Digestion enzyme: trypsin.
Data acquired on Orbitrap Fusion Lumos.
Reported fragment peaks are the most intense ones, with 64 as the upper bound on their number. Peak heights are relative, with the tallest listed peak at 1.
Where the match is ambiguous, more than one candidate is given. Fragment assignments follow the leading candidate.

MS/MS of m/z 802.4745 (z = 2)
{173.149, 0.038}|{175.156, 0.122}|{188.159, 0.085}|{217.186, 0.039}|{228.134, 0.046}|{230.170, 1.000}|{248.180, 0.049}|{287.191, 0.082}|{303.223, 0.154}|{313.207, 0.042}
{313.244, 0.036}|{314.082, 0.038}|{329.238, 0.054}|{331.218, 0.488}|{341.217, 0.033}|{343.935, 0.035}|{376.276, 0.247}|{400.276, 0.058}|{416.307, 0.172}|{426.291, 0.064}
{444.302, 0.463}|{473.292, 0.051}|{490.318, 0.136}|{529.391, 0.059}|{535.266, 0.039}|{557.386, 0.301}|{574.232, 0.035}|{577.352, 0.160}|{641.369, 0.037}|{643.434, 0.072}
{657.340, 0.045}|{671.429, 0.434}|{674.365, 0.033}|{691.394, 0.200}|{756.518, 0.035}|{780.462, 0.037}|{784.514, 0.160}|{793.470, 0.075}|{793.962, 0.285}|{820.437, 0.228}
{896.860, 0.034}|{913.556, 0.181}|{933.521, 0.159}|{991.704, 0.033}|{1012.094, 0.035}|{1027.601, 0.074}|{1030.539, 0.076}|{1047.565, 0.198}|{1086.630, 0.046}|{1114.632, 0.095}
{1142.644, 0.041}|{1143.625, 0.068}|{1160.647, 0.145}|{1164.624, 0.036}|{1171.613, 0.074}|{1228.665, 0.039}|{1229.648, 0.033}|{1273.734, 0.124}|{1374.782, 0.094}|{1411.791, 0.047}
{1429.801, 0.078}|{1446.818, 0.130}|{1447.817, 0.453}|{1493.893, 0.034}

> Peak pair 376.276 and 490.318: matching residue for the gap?
The difference is 114.042, which corresponds to asparagine (N), residue mass 114.043.

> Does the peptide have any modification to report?
Yes. Reportable: a TMT 6/10/11-plex tag on the N-terminus and a TMT 6/10/11-plex tag on K10.

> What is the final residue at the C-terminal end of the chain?
K (lysine).

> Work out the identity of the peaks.
y_1 +K[+229.1629] (376.276) | y_2 +N (490.318) | y_3 +S (577.352) | y_4 +N (691.394) | y_5 +E (820.437) | y_6 +L (933.521) | y_7 +N (1047.565) | y_8 +L (1160.647) | y_9 +I (1273.734) | b_1 +[+229.1629]-T (331.218) | b_2 +I (444.302) | b_3 +L (557.386) | b_4 +N (671.429) | b_5 +L (784.514) | b_6 +E (913.556) | b_7 +N (1027.601) | b_8 +S (1114.632) | b_9 +N (1228.665) | y_2-NH3 (473.292) | y_4-NH3 (674.365) | y_7-NH3 (1030.539) | y_8-H2O (1142.644) | y_8-NH3 (1143.625) | b_2-H2O (426.291) | a_1 (303.223) | a_2 (416.307) | a_3 (529.391) | a_4 (643.434) | a_5 (756.518) | a_8 (1086.630) | parent-H2O++ (793.470) | parent-NH3++ (793.962) | int. LN (228.134) | int. ILN (341.217) | cleaved tag (230.170)

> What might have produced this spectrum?
[+229.1629]-TILNLENSNK[+229.1629]
Estimated probability: 99%

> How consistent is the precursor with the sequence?
The m/z calculates to 802.4746, so the error is -0.1 ppm.

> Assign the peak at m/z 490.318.
Peak at m/z 490.318, assigned y_2: the last 2 residues (NK), charge 1+.

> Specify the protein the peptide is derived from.
Cell division cycle and apoptosis regulator protein 1 (Ccar1, Q8CH18), residues 1064 to 1073.

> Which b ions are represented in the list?
b1, b2, b3, b4, b5, b6, b7, b8 and b9.